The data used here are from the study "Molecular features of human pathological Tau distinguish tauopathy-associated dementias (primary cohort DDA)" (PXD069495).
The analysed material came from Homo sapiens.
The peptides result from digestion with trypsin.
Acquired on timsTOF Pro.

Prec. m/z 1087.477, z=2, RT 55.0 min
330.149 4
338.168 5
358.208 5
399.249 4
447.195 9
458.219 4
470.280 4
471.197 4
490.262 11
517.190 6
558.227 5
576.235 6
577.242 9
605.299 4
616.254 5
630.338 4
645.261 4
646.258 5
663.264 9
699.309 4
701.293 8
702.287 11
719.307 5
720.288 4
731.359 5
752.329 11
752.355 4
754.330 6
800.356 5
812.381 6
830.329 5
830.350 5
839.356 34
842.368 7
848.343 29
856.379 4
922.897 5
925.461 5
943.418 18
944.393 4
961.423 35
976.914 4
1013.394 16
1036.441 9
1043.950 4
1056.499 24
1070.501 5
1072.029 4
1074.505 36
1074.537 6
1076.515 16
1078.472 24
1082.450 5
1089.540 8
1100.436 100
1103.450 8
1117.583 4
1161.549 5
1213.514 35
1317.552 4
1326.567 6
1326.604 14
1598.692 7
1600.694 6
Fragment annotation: {"358.208": "y3-NH3", "447.195": "b4", "490.262": "y4", "558.227": "b5-H2O", "576.235": "b5", "605.299": "y5", "645.261": "b6-H2O", "663.264": "b6", "702.287": "b7-H2O", "719.307": "y12-NH3^2", "720.288": "b7", "752.329": "y6", "830.329": "b8-H2O", "839.356": "y7", "848.343": "b8", "943.418": "b9-H2O", "944.393": "b9-NH3", "961.423": "b9", "1013.394": "y8", "1036.441": "y9-CH4SO", "1056.499": "b10-H2O", "1074.505": "b10", "1078.472": "p-H2O^2", "1100.436": "y9", "1161.549": "b11", "1213.514": "y10", "1326.604": "y11", "1598.692": "y14"}
Candidate: MTVDESGQLISC[+71.0371]SM[+15.9949]DDTVR
Estimated confidence: 0.99
Share of listed intensity explained: 71%
Organism: Homo sapiens
Precursor neutral mass: 2172.939 Da
Stretches of unproven order: M1-D4, D16-R19